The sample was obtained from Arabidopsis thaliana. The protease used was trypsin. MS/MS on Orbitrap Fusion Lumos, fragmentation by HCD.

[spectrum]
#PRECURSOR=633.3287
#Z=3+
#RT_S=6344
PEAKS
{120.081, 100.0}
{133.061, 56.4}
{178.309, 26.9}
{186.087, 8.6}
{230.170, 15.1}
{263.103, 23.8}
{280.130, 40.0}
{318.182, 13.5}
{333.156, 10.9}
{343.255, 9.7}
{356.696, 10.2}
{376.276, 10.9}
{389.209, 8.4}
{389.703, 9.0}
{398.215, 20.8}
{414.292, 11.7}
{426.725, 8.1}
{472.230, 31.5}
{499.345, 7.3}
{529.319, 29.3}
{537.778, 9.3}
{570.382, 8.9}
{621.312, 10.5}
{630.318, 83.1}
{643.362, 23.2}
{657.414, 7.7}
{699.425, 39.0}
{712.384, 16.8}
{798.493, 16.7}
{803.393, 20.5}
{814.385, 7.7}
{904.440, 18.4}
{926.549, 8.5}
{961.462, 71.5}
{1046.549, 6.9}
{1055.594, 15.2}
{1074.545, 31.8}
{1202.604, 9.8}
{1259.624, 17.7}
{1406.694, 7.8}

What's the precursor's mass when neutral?
In daltons, 1896.964, from (m/z − 1.00728) × 3.

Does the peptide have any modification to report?
Yes, record a TMT 6/10/11-plex tag on the N-terminus and carbamidomethylation on C5.

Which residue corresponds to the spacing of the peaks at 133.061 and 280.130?
The two peaks differ by 147.069; this matches phenylalanine (F), residue mass 147.068.

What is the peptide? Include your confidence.
(tmt)-LADNC(cam)TGLQGFLVFN [confident]

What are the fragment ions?
120.08 is immonium F, 133.06 is y1, 186.09 is int(QG), 230.17 is intact tag, 263.10 is y2-NH3, 280.13 is y2, 318.18 is int(GFL), 333.16 is int(QGF), 343.26 is b1, 414.29 is b2, 529.32 is b3, 643.36 is b4, 803.39 is b5, 904.44 is b6, 961.46 is b7, 1046.55 is a8, 1074.55 is b8, 1202.60 is b9, 1259.62 is b10, 1406.69 is b11

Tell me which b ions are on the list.
b1, b2, b3, b4, b5, b6, b7, b8, b9, b10 and b11.